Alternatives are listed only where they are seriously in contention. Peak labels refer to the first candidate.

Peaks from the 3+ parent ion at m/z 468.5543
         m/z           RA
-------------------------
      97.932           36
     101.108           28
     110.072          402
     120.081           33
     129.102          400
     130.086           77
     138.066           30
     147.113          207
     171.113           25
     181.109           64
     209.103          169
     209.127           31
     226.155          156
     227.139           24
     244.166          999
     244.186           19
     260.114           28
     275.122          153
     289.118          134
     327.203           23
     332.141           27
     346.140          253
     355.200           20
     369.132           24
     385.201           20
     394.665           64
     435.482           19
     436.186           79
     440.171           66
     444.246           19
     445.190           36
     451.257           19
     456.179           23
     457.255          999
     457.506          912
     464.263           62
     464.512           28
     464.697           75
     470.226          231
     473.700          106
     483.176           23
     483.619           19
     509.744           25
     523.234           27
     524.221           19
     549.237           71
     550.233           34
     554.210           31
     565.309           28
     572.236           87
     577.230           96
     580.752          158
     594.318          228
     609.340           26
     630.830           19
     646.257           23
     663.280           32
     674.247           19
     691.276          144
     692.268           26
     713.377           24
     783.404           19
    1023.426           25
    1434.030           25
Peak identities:
147.113 y1 +K
244.166 y2 +P
713.377 y7
209.103 b2 +HA
369.132 b3 +C[Carbamidomethyl]
440.171 b4 +A
577.230 b5 +H
289.118 b5^2
691.276 b6 +N
346.140 b6^2
394.665 b7^2 +P
445.190 b8^2 +T
473.700 b9^2 +G
523.234 b10^2 +V
580.752 b11^2 +D
129.102 y1-18
130.086 y1-17
226.155 y2-18
227.139 y2-17
509.744 y10-17^2
674.247 b6-17
436.186 b8-18^2
464.697 b9-18^2
572.236 b11-17^2
181.109 a2
549.237 a5
663.280 a6
355.200 int(PTGV)
470.226 int(PTGVD)
483.176 int(C[Carbamidomethyl]AHN)
101.108 imm K
110.072 imm H
Candidate: HAC[Carbamidomethyl]AHNPTGVDPK - 0.99
Modifications: carbamidomethylation on C3
Molecular formula: C58H90N20O19S
Error: -0.1 ppm
Protein match: Aspartate aminotransferase (NEMVEDRAFT_v1g86861, A7RMR5)
Protein positions: 185-197
Organism: Nematostella vectensis
Measured neutral mass: 1402.641 Da
Termini: one end was not made by the enzyme
Residues whose order the peaks leave open: H1-A2

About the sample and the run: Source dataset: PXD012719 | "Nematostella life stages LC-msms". Sample source (organism): Nematostella vectensis. Proteins were proteolysed with trypsin. Fragmentation: HCD; instrument: Q Exactive.